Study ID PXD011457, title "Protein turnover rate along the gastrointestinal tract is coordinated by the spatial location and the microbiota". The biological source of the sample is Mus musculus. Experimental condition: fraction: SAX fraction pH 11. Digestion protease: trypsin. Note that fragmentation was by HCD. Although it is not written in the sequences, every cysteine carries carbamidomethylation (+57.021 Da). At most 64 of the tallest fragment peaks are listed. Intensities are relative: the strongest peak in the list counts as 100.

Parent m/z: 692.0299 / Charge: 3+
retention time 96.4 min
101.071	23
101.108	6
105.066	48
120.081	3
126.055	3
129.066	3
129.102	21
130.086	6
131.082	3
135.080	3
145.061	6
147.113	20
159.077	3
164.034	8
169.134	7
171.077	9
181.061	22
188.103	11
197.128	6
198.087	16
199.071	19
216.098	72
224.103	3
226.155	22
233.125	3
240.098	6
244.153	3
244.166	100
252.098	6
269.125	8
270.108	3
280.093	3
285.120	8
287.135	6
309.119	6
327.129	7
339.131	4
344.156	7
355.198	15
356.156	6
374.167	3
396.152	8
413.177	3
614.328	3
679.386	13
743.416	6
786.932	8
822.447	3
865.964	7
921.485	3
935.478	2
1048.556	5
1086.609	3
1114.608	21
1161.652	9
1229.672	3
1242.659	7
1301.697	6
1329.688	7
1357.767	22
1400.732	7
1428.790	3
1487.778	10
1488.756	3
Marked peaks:
  147.113 y(1) +K
  244.166 y(2) +P
  935.478 y(7)
  1048.556 y(8) +L
  1161.652 y(9) +L
  1357.767 y(11) +PV
  679.386 y(11)^2
  1428.790 y(12) +A
  743.416 y(13)^2 +G
  786.932 y(14)^2 +S
  822.447 y(15)^2 +A
  865.964 y(16)^2 +S
  216.098 b(2) +SQ
  344.156 b(3) +Q
  129.102 y(1)-H2O
  130.086 y(1)-NH3
  226.155 y(2)-H2O
  355.198 y(3)-H2O
  921.485 y(17)-NH3^2
  198.087 b(2)-H2O
  199.071 b(2)-NH3
  327.129 b(3)-NH3
  413.177 b(4)-H2O
  188.103 a(2)
  129.066 GA internal
  131.082 SA-CO internal
  145.061 SG internal
  159.077 SA internal
  169.134 PV-CO internal
  197.128 PV internal
  269.125 QSA-H2O internal
  287.135 QSA internal
  374.167 QSAS internal
  101.071 Q immonium
  101.108 K immonium
  120.081 F immonium
Possible peptides:
1. SQQSASGAPVLLRQMFEPK, 99%
Mass error: +0.1 ppm
Share of listed intensity explained: 68%
Cleavages seen: 12 of 18
Taxon: Mus musculus
Measured neutral mass: 2073.068 Da
Termini: one end was not made by the enzyme